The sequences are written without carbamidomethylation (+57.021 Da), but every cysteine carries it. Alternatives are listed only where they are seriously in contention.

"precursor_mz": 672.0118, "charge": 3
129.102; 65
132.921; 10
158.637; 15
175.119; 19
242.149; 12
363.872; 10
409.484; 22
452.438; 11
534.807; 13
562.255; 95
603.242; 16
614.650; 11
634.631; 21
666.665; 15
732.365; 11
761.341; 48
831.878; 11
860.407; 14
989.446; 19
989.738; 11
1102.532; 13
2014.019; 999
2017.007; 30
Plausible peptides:
- RQEIEQKLEVQAEEER, probability 90%
Molecular formula: C83H140N26O32
Calculated mass: 2013.0127 Da
Explained intensity: 75%
Backbone bonds with an ion: 5 of 15
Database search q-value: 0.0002
Protein: Pinin (PNN, Q9H307)
Protein positions: 170-185
Protein's organism: Homo sapiens
Residues whose order the peaks leave open: R1-K7, Q11-E15
What each peak is:
y1: 175.119
y6: 761.341
y7: 860.407
y8: 989.446
y9: 1102.532
p: 2014.019

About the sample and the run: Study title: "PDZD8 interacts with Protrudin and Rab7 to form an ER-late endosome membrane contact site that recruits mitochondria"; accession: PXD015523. This one is from Homo sapiens. Experimental condition: strain: HCT116; material: cells; treatment: DSP crosslinking; extract: immunoprecipitation, on-bead tryptic digest. Digestion of the proteins employed trypsin. The mass spectrometer was Q Exactive Plus. Fragment peaks have been charge-reduced to 1+ wherever their charge could be determined.